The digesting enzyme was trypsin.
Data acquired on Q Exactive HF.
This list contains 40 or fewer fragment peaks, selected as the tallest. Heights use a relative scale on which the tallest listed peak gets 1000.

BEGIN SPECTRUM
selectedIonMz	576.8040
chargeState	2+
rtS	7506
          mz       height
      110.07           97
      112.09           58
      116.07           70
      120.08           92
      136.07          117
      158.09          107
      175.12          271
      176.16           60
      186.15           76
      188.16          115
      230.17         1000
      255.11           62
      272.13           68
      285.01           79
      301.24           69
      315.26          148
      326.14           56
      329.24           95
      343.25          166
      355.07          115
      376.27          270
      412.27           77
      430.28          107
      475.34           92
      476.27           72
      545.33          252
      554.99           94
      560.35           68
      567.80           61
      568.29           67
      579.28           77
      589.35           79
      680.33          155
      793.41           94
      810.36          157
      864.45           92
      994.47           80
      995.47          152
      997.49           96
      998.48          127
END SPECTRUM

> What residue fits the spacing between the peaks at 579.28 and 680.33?
A difference of 101.05 is observed; it matches threonine (T), residue mass 101.05.

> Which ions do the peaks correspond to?
112.09 immonium R-NH3 | 158.09 y1-NH3 | 175.12 y1 | 230.17 whole tag | 272.13 y2-NH3 | 315.26 a1 | 343.25 b1 | 412.27 b2-H2O | 430.28 b2 | 567.80 precursor-H2O(2+) | 568.29 precursor-NH3(2+) | 579.28 b3 | 680.33 b4 | 793.41 b5 | 810.36 y7 | 864.45 b6

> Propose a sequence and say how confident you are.
#1 (+229.16)-ISC(+45.99)TIANR, 99%

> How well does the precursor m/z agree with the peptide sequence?
The calculated value is m/z 576.8070, and the resulting error is -5.2 ppm.

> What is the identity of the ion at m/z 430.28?
Peak at m/z 430.28, assigned b2: the first 2 residues (IS), charge 1+.

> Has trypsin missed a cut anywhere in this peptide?
There are none.